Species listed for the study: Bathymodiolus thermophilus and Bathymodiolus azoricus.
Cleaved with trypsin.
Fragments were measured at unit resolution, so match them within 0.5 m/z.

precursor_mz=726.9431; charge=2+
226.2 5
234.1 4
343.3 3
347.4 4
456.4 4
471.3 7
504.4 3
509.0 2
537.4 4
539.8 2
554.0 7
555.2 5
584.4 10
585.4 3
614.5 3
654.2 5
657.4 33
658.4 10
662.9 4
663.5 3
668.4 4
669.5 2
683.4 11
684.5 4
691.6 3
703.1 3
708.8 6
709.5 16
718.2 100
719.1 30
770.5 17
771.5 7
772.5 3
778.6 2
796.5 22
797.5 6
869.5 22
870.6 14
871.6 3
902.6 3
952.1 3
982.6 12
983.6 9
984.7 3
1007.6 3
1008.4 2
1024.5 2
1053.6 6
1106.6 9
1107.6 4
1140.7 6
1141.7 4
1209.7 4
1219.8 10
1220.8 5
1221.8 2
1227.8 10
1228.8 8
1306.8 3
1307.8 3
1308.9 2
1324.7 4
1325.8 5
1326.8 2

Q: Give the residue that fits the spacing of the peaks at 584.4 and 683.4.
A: Peak-to-peak difference 99.0; matches valine (V), residue mass 99.1.

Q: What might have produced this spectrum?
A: KPSSAIVLPNVISK, 0.99

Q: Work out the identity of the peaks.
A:
718.2: parent-H2O^2
657.4: y6
796.5: b8
869.5: y8
770.5: y7
870.6: y8 iso1
982.6: y9
683.4: b7
1219.8: b12
658.4: y6 iso1
584.4: b6
1227.8: y12
1106.6: b11
983.6: y9 iso1
1228.8: y12 iso1
471.3: b5
771.5: y7 iso1
1053.6: y10
797.5: b8 iso1
1140.7: y11
226.2: b2
1220.8: b12 iso1
234.1: y2
1107.6: b11 iso1
347.4: y3
1141.7: y11 iso1
1324.7: y13
684.5: b7 iso1
1209.7: y12-H2O
1007.6: b10
1307.8: y13-NH3
585.4: b6 iso1
614.5: y12^2
1308.9: y13-NH3 iso1
1008.4: b10 iso1
778.6: b8-H2O

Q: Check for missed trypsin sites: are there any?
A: None were missed.

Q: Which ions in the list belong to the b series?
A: b2, b5, b6, b7, b8, b10, b11 and b12.

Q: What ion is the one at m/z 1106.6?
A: Assignment for m/z 1106.6: b11, i.e. the first 11 residues (KPSSAIVLPNV), charge 1+.

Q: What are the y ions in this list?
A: y2, y3, y6, y7, y8, y9, y10, y11, y12 and y13.